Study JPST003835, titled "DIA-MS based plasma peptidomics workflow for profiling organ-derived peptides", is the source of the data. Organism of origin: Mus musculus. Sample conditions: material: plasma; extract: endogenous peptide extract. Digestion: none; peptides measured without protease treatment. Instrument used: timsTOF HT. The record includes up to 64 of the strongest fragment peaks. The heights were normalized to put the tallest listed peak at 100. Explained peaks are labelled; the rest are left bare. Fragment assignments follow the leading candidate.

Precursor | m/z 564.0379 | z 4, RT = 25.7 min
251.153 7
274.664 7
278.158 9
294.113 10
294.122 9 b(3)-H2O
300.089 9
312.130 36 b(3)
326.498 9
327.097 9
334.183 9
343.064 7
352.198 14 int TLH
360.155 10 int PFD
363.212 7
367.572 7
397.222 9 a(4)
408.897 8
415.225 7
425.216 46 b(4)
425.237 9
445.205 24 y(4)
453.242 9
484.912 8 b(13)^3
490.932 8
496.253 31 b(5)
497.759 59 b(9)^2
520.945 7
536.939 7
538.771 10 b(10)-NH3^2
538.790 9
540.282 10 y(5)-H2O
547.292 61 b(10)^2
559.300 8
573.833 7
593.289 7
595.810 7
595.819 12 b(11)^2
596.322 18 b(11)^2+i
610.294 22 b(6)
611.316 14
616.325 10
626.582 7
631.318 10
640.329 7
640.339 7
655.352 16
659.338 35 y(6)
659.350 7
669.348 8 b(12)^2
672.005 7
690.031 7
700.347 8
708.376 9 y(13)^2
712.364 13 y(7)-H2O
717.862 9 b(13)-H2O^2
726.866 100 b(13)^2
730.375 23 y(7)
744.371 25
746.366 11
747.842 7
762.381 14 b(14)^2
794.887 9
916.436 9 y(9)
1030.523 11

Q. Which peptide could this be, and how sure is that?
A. SSHIANVERVPFDAATLHTST
Probability: 99%
Alternative assignments: -

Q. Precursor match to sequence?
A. Against the calculated m/z of 564.0369, the error is +1.7 ppm.

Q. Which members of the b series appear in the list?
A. b3, b4, b5, b6, b9, b10, b11, b12, b13 and b14.

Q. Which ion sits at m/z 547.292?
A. m/z 547.292 = b(10)^2; the first 10 residues (SSHIANVERV), charge 2+.

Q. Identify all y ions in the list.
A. y4, y6, y7, y9 and y13.